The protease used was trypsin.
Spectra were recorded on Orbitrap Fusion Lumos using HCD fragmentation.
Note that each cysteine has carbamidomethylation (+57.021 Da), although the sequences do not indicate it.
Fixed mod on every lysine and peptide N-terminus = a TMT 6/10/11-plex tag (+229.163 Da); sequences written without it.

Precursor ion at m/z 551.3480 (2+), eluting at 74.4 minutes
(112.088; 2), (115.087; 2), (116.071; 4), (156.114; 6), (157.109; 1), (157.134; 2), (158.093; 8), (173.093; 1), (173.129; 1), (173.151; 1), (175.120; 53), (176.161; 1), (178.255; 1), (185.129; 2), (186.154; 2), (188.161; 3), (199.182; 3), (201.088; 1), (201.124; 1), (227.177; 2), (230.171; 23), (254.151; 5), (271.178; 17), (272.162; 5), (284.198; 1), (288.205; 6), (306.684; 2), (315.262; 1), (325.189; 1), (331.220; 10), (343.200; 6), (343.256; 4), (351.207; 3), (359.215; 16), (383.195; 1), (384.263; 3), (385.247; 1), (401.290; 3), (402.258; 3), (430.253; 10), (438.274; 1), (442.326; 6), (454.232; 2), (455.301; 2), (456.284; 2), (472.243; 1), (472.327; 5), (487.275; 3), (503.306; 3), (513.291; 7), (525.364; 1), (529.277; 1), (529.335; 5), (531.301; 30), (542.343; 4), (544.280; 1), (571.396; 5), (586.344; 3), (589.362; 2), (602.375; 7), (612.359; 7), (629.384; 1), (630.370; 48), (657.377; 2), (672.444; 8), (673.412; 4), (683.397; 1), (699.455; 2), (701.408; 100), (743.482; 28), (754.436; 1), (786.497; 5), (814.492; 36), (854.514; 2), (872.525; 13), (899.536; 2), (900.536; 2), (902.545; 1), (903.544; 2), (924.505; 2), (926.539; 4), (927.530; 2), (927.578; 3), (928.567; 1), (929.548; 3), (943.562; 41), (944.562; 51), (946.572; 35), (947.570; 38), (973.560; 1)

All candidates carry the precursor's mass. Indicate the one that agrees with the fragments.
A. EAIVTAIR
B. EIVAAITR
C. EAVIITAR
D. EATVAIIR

D fits best. For the b and y ions, the match counts are 8 for A, 4 for B, 6 for C and 14 for D.

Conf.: 99%
Fragment matches: 112.088 = Imm-R-17, 157.109 = y1-18, 157.134 = int AI-28, 158.093 = y1-17, 173.093 = int AT, 173.129 = int TV-28, 175.120 = y1, 185.129 = int AI, 199.182 = int II-28, 201.124 = int TV, 227.177 = int II, 230.171 = intact tag, 254.151 = int ATV-18, 271.178 = y2-17, 272.162 = int ATV, 284.198 = int VAI, 288.205 = y2, 331.220 = a1, 343.200 = int ATVA, 359.215 = b1, 384.263 = y3-17, 385.247 = int TVAI, 401.290 = y3, 402.258 = a2, 430.253 = b2, 455.301 = y4-17, 472.327 = y4, 503.306 = a3, 513.291 = b3-18, 531.301 = b3, 542.343 = parent-18(2+), 571.396 = y5, 602.375 = a4, 612.359 = b4-18, 630.370 = b4, 672.444 = y6, 673.412 = a5, 683.397 = b5-18, 701.408 = b5, 743.482 = y7, 786.497 = a6, 814.492 = b6, 927.578 = b7